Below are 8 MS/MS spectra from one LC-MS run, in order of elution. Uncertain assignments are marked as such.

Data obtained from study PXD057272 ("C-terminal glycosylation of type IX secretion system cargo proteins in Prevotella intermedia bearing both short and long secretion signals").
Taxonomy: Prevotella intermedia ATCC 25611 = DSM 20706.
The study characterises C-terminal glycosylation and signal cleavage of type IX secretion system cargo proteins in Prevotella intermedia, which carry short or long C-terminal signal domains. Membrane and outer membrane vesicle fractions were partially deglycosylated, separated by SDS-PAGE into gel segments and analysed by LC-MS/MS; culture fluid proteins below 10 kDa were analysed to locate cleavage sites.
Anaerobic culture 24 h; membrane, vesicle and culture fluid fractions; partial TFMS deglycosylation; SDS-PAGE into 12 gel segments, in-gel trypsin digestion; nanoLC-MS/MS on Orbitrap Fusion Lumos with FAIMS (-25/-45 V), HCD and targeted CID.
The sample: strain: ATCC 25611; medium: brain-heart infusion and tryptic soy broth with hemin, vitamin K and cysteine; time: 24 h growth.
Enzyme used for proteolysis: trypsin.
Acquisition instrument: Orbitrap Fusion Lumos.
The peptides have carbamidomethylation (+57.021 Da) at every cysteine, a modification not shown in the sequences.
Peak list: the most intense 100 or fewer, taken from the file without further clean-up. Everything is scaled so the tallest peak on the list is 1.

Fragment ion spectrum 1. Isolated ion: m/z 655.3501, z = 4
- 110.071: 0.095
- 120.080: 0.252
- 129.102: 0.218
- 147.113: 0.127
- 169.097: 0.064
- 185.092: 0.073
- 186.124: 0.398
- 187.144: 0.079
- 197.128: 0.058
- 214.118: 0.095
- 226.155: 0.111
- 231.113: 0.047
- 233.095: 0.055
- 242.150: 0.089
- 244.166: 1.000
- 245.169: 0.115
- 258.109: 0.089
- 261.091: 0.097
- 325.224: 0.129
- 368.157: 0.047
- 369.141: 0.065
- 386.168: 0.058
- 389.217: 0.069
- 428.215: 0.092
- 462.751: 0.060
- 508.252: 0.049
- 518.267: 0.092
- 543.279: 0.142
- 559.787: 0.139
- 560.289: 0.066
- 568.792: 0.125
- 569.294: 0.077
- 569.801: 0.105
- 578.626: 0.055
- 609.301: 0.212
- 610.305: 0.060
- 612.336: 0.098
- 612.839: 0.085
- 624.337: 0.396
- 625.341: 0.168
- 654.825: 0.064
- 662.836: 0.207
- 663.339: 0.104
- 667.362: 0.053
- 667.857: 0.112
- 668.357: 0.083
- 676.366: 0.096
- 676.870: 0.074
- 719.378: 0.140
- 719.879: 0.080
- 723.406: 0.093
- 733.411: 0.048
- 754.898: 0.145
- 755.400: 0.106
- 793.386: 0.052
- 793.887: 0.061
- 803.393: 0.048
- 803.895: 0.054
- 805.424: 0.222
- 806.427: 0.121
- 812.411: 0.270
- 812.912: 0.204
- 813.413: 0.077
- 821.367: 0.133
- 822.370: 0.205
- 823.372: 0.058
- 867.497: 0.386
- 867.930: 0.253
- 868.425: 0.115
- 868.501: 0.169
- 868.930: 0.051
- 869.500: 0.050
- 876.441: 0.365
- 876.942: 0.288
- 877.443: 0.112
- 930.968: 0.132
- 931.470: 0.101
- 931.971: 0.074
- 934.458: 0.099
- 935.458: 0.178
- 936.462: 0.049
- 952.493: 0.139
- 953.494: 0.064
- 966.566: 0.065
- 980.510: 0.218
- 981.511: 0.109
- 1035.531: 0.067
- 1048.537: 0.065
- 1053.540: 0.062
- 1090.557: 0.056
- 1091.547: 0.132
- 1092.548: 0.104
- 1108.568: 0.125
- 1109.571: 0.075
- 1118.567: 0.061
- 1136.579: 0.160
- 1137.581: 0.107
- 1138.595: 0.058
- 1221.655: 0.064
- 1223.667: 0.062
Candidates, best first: {"LQEHTPVFTTIQGAEVPVKPSDPK": 0.99}
Annotated peaks: H immonium at 110.071; F immonium at 120.080; y1-18 at 129.102; y1 at 147.113; internal-PS at 185.092; internal-PV at 197.128; y2-18 at 226.155; b2 at 242.150; y2 at 244.166; y2 13C at 245.169; internal-QE at 258.109; internal-PVK at 325.224; internal-EHT at 368.157; internal-QGAE at 386.168; y4-18 at 428.215; b4 at 508.252; b9-18^2 at 518.267; y5 at 543.279; b10-18^2 at 568.792; b10-18^2 13C at 569.294; b10-18^2 13C2 at 569.801; b5 at 609.301; b5 13C at 610.305; y12^2 at 612.336; y12^2 13C at 612.839; internal-PVKPSD at 624.337; internal-PVKPSD 13C at 625.341; y13-18^2 at 667.362; y13-17^2 at 667.857; y13-17^2 13C at 668.357; y13^2 at 676.366; y13^2 13C at 676.870; b7 at 805.424; b7 13C at 806.427; y8 at 867.497; y8 13C at 868.501; y8 13C2 at 869.500; b8-17 at 935.458; b8-17 13C at 936.462; b8 at 952.493; b8 13C at 953.494; y9 at 966.566; b9-18 at 1035.531; b9 at 1053.540; b10-18 at 1136.579; b10-18 13C at 1137.581; y12 at 1223.667

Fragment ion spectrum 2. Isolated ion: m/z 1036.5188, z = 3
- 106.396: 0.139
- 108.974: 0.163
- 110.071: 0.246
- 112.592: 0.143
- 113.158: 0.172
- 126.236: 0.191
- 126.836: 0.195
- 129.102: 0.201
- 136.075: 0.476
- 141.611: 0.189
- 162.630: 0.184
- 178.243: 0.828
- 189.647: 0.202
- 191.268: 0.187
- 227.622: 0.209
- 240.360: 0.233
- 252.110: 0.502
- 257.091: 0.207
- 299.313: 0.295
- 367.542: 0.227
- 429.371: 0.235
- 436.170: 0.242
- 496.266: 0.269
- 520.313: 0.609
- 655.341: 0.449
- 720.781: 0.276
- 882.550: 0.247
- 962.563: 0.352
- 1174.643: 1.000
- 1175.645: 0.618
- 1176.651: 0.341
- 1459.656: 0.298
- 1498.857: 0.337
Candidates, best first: {"NHKLENITAGNNDYTTFPDLSNKPYLK": 0.60}
Annotated peaks: H immonium at 110.071; y1-18 at 129.102; Y immonium at 136.075; b2 at 252.110; y4 at 520.313; internal-PDLSNK at 655.341; y8 at 962.563; y10 at 1174.643; y10 13C at 1175.645; y10 13C2 at 1176.651

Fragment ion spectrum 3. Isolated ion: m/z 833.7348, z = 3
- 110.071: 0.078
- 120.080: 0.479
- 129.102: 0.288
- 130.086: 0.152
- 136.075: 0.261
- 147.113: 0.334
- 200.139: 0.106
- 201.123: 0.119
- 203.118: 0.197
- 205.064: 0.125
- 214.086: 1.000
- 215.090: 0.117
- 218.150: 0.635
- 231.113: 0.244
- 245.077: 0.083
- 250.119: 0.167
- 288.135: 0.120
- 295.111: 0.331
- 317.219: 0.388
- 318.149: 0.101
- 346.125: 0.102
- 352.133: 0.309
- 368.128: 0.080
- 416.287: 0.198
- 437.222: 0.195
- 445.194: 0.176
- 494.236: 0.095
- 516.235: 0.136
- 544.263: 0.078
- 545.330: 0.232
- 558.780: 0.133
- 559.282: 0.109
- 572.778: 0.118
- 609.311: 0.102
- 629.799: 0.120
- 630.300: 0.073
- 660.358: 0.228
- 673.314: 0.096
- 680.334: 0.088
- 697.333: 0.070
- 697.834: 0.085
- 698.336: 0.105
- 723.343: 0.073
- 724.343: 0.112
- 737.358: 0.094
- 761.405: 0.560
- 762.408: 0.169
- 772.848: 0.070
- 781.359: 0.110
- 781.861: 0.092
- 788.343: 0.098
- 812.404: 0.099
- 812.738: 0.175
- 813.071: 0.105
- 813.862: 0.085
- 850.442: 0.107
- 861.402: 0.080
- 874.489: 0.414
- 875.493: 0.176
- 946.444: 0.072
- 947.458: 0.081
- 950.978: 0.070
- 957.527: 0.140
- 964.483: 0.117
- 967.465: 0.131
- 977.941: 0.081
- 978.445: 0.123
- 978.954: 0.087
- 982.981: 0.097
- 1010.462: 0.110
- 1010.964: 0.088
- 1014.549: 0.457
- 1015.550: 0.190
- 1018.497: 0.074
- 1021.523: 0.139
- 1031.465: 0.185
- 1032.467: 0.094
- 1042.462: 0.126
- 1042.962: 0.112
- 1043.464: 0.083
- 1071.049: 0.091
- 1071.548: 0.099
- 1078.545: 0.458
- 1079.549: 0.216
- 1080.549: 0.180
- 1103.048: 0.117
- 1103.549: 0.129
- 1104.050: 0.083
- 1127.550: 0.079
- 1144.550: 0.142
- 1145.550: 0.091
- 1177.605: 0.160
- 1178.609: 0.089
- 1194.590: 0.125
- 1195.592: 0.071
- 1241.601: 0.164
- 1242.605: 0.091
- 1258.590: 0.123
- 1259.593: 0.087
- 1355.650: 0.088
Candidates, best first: {"FM(+15.99)GLAHDKDINYGM(+15.99)LTDEVVAK": 0.99}
Annotated peaks: H immonium at 110.071; F immonium at 120.080; y1-18 at 129.102; y1-17 at 130.086; Y immonium at 136.075; y1 at 147.113; y2-18 at 200.139; y2-17 at 201.123; internal-M(+15.99)G at 205.064; y2 at 218.150; b2-64 at 231.113; internal-DE at 245.077; b3-64 at 288.135; b2 at 295.111; y3 at 317.219; internal-M(+15.99)GL at 318.149; internal-TDE at 346.125; b3 at 352.133; internal-YGM(+15.99) at 368.128; y4 at 416.287; internal-TDEV at 445.194; b9^2 at 516.235; y5 at 545.330; b10^2 at 572.778; b6-64 at 609.311; b11^2 at 629.799; b11^2 13C at 630.300; y6 at 660.358; b6 at 673.314; b7-64 at 724.343; y7 at 761.405; y7 13C at 762.408; b7 at 788.343; precursor-64^3 at 812.404; precursor-64^3 13C at 812.738; precursor-64^3 13C2 at 813.071; y8 at 874.489; y8 13C at 875.493; y9-64 at 957.527; b9-64 at 967.465; b17^2 at 977.941; b17^2 13C at 978.445; b17^2 13C2 at 978.954; y10-64 at 1014.549; y10-64 13C at 1015.550; y9 at 1021.523; b9 at 1031.465; b9 13C at 1032.467; b18^2 at 1042.462; b18^2 13C at 1042.962; b18^2 13C2 at 1043.464; y20-64^2 at 1071.049; y20-64^2 13C at 1071.548; y10 at 1078.545; y10 13C at 1079.549; b10-64 at 1080.549; y20^2 at 1103.048; y20^2 13C at 1103.549; y20^2 13C2 at 1104.050; b10 at 1144.550; b10 13C at 1145.550; y11-64 at 1177.605; y11-64 13C at 1178.609; b11-64 at 1194.590; b11-64 13C at 1195.592; y11 at 1241.601; y11 13C at 1242.605; b11 at 1258.590; b11 13C at 1259.593; y12 at 1355.650

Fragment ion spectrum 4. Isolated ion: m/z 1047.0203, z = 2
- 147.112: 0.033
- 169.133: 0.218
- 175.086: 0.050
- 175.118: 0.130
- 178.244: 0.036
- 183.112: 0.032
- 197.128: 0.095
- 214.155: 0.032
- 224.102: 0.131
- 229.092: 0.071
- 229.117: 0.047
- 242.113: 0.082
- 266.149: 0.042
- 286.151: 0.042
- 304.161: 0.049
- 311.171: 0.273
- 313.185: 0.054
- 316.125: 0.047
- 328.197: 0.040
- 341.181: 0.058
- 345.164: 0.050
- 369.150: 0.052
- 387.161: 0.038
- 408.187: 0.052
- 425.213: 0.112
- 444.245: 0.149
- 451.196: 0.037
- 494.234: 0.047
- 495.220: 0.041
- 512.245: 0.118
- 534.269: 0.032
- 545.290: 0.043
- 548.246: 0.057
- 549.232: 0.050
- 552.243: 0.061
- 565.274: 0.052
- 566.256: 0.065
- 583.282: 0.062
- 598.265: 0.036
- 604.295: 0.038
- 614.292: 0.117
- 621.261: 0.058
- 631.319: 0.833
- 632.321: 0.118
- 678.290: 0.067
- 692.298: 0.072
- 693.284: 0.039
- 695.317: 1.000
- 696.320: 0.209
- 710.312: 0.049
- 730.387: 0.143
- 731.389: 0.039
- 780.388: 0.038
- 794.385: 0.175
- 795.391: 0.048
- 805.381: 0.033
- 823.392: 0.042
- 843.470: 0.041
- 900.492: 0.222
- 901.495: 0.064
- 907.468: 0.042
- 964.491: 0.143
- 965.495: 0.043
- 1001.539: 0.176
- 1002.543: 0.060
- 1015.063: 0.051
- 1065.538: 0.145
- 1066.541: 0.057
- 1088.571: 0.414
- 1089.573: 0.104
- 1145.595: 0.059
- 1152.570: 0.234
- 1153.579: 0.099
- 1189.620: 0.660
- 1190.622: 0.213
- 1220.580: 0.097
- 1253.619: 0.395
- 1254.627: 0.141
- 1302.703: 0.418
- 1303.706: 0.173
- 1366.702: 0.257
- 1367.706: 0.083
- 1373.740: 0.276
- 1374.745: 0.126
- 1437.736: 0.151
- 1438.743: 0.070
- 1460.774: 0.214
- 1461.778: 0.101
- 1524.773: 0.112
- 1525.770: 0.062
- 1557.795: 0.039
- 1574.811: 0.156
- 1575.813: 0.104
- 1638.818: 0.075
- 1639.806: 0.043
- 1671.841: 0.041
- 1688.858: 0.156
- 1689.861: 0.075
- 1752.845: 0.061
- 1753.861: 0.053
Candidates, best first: {"GSPVNNSALTSTGLVPFM(+15.99)ER": 0.99}
Annotated peaks: y1 at 175.118; b3-18 at 224.102; b3 at 242.113; y2-18 at 286.151; y2 at 304.161; internal-PVN at 311.171; a4 at 313.185; internal-NNS at 316.125; b4 at 341.181; internal-NNSA at 387.161; internal-PVNN at 425.213; y3 at 451.196; internal-PVNNS at 512.245; y4-64 at 534.269; b6-17 at 552.243; internal-PVNNSA at 583.282; y4 at 598.265; y5-64 at 631.319; y5-64 13C at 632.321; y5-17 at 678.290; y5 at 695.317; y5 13C at 696.320; b8-17 at 710.312; y6-64 at 730.387; y6-64 13C at 731.389; y6 at 794.385; y6 13C at 795.391; b9-17 at 823.392; y7-64 at 843.470; y8-64 at 900.492; y8-64 13C at 901.495; y7 at 907.468; y8 at 964.491; y8 13C at 965.495; y9-64 at 1001.539; y9-64 13C at 1002.543; y9 at 1065.538; y9 13C at 1066.541; y10-64 at 1088.571; y10-64 13C at 1089.573; y10 at 1152.570; y10 13C at 1153.579; y11-64 at 1189.620; y11-64 13C at 1190.622; y11 at 1253.619; y11 13C at 1254.627; y12-64 at 1302.703; y12-64 13C at 1303.706; y12 at 1366.702; y12 13C at 1367.706; y13-64 at 1373.740; y13-64 13C at 1374.745; y13 at 1437.736; y13 13C at 1438.743; y14-64 at 1460.774; y14-64 13C at 1461.778; y14 at 1524.773; y14 13C at 1525.770; y15-64 at 1574.811; y15-64 13C at 1575.813; y15 at 1638.818; y16-64 at 1688.858; y16-64 13C at 1689.861; y16 at 1752.845; y16 13C at 1753.861

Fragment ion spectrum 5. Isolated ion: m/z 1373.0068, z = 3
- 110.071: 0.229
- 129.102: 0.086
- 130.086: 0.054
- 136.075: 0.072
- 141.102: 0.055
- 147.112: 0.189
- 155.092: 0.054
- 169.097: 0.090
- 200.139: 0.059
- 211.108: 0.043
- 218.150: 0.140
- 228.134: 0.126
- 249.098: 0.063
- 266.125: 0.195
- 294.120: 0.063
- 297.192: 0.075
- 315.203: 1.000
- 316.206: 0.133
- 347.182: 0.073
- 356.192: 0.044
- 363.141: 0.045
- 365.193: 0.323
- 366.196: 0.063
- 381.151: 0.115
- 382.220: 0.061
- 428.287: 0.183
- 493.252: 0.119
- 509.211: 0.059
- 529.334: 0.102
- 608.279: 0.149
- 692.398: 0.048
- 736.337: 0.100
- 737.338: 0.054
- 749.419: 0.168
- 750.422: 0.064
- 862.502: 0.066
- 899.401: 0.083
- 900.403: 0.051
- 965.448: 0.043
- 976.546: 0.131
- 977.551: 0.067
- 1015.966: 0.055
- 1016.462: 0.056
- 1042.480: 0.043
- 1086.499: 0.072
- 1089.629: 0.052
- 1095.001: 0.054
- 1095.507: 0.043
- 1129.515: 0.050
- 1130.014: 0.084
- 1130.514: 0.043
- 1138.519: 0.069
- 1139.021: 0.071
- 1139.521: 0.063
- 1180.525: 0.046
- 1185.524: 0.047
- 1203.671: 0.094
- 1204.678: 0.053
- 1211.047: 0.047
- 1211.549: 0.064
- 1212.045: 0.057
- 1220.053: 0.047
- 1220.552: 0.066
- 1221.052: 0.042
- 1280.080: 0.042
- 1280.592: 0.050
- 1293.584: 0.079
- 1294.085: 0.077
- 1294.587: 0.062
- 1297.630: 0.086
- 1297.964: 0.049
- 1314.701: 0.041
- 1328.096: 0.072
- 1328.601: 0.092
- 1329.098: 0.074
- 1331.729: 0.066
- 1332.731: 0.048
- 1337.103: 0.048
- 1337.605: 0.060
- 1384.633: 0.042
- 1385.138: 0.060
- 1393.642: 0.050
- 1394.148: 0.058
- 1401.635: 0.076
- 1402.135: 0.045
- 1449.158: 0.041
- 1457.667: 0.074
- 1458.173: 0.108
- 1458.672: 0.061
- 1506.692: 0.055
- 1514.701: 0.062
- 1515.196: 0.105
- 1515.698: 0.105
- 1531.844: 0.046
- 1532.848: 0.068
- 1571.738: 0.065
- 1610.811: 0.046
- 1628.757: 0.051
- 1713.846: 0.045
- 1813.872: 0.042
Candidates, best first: {"VQHQDQYTNASSDRWLTSASYFSLQNINLGYTLPAK": 0.99}
Annotated peaks: H immonium at 110.071; y1-18 at 129.102; y1-17 at 130.086; Y immonium at 136.075; internal-PA-28 at 141.102; y1 at 147.112; internal-PA at 169.097; a2 at 200.139; b2-17 at 211.108; y2 at 218.150; b2 at 228.134; internal-QH at 266.125; y3-18 at 297.192; y3 at 315.203; y3 13C at 316.206; b3-18 at 347.182; internal-LQN at 356.192; b3 at 365.193; b3 13C at 366.196; internal-HQD at 381.151; y4 at 428.287; b4 at 493.252; internal-QHQD at 509.211; y5 at 529.334; b5 at 608.279; y6 at 692.398; b6 at 736.337; b6 13C at 737.338; y7 at 749.419; y7 13C at 750.422; y8 at 862.502; b7 at 899.401; b7 13C at 900.403; b16^2 at 965.448; y9 at 976.546; y9 13C at 977.551; b17^2 at 1015.966; b17^2 13C at 1016.462; b19-17^2 at 1086.499; y10 at 1089.629; b19^2 at 1095.001; b19^2 13C at 1095.507; b20-18^2 at 1129.515; b20-17^2 at 1130.014; b20-17^2 13C at 1130.514; b20^2 at 1138.519; b20^2 13C at 1139.021; b20^2 13C2 at 1139.521; b10 at 1185.524; y11 at 1203.671; y11 13C at 1204.678; b21-18^2 at 1211.047; b21-18^2 13C at 1211.549; b21-18^2 13C2 at 1212.045; b21^2 at 1220.053; b21^2 13C at 1220.552; b21^2 13C2 at 1221.052; b22^2 at 1293.584; b22^2 13C at 1294.085; b22^2 13C2 at 1294.587; y12-17 at 1314.701; b23-18^2 at 1328.096; b23-18^2 13C at 1328.601; b23-18^2 13C2 at 1329.098; y12 at 1331.729; y12 13C at 1332.731; b23^2 at 1337.103; b23^2 13C at 1337.605; b24-18^2 at 1384.633; b24-18^2 13C at 1385.138; b24^2 at 1393.642; b24^2 13C at 1394.148; b25-17^2 at 1449.158; b25^2 at 1457.667; b25^2 13C at 1458.173; b25^2 13C2 at 1458.672; b26^2 at 1514.701; b26^2 13C at 1515.196; b26^2 13C2 at 1515.698; y14 at 1531.844; y14 13C at 1532.848

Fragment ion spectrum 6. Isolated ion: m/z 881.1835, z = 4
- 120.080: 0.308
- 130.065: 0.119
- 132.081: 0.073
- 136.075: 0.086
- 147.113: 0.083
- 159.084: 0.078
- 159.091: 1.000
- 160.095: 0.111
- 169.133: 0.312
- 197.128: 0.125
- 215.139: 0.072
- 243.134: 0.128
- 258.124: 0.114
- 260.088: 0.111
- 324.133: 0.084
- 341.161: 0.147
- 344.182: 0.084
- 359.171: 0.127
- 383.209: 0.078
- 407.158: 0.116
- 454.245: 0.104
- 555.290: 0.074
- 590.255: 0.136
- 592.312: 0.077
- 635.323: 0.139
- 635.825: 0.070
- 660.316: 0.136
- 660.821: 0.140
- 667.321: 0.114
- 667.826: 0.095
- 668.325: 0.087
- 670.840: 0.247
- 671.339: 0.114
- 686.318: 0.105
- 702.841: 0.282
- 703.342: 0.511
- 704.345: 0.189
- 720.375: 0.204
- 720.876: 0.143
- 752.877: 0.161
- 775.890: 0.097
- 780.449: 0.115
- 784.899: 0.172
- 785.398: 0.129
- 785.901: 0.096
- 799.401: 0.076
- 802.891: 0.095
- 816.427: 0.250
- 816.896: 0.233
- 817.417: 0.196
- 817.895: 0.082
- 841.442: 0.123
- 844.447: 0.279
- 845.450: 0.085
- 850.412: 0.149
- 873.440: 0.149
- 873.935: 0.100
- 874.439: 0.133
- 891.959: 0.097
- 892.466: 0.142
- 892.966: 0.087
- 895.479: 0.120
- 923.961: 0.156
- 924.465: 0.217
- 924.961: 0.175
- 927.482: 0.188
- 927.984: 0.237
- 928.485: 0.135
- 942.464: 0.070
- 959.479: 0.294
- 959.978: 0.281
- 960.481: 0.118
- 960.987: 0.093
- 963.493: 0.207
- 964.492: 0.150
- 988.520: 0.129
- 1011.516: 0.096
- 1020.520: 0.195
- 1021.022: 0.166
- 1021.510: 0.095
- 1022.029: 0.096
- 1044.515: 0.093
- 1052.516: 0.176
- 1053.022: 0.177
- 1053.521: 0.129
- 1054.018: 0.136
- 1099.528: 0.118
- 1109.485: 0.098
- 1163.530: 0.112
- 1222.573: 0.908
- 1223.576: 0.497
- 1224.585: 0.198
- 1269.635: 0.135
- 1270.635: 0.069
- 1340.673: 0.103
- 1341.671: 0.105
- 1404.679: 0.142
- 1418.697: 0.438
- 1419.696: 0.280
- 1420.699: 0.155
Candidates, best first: {"IPSYNQLFSGDPVWATLEVAGLGM(+15.99)DGRHM(+15.99)VTK": 0.98}
Annotated peaks: F immonium at 120.080; Y immonium at 136.075; y1 at 147.113; W immonium at 159.091; W immonium 13C at 160.095; internal-PV-28 at 169.133; internal-PV at 197.128; internal-TL at 215.139; internal-LE at 243.134; internal-WA at 258.124; internal-SGD at 260.088; internal-WAT-18 at 341.161; internal-TLE at 344.182; internal-WAT at 359.171; internal-PVW at 383.209; internal-FSGD at 407.158; internal-PVWA at 454.245; internal-PVWAT at 555.290; internal-PSYNQ at 590.255; y12-64^2 at 635.323; y12-64^2 13C at 635.825; y12^2 at 667.321; y12^2 13C at 667.826; y12^2 13C2 at 668.325; y13-64^2 at 670.840; y13-64^2 13C at 671.339; b6-17 at 686.318; y13^2 at 702.841; b6 at 703.342; b6 13C at 704.345; y7-64 at 780.449; y15-64^2 at 784.899; y15-64^2 13C at 785.398; y15-64^2 13C2 at 785.901; b7-17 at 799.401; b7 at 816.427; y15^2 at 816.896; y16-64^2 at 841.442; y7 at 844.447; y7 13C at 845.450; y16^2 at 873.440; y16^2 13C at 873.935; y16^2 13C2 at 874.439; y17-64^2 at 891.959; y17-64^2 13C at 892.466; y17-64^2 13C2 at 892.966; y8-64 at 895.479; y17^2 at 923.961; y17^2 13C at 924.465; y17^2 13C2 at 924.961; y8 at 959.479; y8 13C at 960.481; b8 at 963.493; b8 13C at 964.492; y19-64^2 at 1020.520; y19-64^2 13C at 1021.022; y19^2 at 1052.516; y19^2 13C at 1053.022; y19^2 13C2 at 1053.521; y19^2 13C3 at 1054.018; y10-64 at 1099.528; y10 at 1163.530; b11 at 1222.573; b11 13C at 1223.576; b11 13C2 at 1224.585; y12-64 at 1269.635; y12-64 13C at 1270.635; y13-64 at 1340.673; y13-64 13C at 1341.671; y13 at 1404.679; b13 at 1418.697; b13 13C at 1419.696; b13 13C2 at 1420.699

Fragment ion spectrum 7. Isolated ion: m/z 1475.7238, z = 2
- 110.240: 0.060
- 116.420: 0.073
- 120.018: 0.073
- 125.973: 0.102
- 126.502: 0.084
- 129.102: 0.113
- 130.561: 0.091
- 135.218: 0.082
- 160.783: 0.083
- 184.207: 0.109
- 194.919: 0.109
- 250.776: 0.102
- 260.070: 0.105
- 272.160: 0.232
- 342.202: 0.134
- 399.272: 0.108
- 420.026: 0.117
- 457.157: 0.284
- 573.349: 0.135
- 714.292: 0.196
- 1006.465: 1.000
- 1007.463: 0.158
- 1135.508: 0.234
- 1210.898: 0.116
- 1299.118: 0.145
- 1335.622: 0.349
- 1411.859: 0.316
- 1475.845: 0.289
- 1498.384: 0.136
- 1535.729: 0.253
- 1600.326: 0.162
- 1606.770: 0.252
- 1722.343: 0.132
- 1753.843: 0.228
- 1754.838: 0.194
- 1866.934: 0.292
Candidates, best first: {"TGLVPDEDTGVLFATVSLEPGMSQTETR": 0.90}
Annotated peaks: b3 at 272.160; internal-PDED at 457.157; y9 at 1006.465; y9 13C at 1007.463; y10 at 1135.508; y12 at 1335.622; y14 at 1535.729; y15 at 1606.770; y16 at 1753.843; y16 13C at 1754.838; y17 at 1866.934

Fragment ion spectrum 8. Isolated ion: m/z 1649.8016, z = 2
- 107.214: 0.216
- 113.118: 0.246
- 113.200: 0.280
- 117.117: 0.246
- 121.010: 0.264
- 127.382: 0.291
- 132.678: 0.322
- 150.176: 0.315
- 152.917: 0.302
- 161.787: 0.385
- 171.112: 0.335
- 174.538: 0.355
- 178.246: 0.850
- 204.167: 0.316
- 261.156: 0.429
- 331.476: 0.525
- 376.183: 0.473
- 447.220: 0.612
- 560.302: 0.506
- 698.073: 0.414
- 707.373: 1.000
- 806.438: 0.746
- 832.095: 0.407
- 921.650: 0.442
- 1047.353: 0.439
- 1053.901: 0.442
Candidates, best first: {"LQQGDGGSLEMTSLNLADASEFEVVFLADNK": 0.60}
Annotated peaks: y2 at 261.156; y3 at 376.183; y4 at 447.220; y5 at 560.302; y6 at 707.373; y7 at 806.438